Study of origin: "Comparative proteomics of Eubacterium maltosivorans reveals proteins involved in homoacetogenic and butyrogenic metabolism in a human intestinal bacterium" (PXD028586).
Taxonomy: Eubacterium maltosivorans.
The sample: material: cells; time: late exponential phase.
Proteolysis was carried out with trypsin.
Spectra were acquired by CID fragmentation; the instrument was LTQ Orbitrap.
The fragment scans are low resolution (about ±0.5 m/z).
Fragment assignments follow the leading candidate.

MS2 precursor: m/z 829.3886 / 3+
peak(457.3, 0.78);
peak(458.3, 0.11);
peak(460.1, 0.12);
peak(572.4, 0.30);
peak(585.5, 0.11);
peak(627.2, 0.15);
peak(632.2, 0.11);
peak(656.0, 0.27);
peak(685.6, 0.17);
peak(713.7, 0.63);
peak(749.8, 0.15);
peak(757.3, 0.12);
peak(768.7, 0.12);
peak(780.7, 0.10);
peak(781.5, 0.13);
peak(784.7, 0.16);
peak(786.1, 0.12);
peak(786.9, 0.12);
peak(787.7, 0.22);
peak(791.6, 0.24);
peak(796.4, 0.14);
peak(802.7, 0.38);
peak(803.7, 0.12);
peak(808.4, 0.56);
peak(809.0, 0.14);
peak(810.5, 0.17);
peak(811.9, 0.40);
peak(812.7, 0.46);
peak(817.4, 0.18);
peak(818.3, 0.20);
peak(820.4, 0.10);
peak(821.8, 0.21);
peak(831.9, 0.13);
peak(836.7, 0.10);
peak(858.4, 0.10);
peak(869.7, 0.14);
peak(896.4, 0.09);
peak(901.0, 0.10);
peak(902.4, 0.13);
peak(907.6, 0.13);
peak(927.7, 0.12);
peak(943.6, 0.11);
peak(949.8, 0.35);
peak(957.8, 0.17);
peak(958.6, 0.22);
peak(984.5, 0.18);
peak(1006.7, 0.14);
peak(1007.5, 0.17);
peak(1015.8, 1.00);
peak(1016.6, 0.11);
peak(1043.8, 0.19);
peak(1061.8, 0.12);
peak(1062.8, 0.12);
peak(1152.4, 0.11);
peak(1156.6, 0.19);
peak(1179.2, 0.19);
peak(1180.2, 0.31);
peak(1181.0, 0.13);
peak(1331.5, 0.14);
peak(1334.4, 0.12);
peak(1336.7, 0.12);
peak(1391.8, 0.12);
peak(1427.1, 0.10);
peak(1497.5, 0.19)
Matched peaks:
m/z 457.3: y4
m/z 458.3: y4 13C
m/z 460.1: b8++
m/z 572.4: y5
m/z 656.0: b12++
m/z 685.6: y6
m/z 713.7: b13++ or y19+++
m/z 749.8: y13++
m/z 781.5: b7
m/z 1006.7: b18-H2O++
m/z 1015.8: b18++
m/z 1152.4: b10
m/z 1156.6: b21++
m/z 1497.5: y13
Sequence: KGYMTTVHAYTGDQM[Oxidation]TLDGPQR [very strong, 99%]
Modifications: oxidation on M15
Elemental formula: C105H164N30O36S2
Intensity explained: 33%
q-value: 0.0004
Protein match: Glyceraldehyde-3-phosphate dehydrogenase (gap, A0A4P9CD46)
Order not shown by the fragments: K1-V7, T11-G12, D13-T16, G19-Q21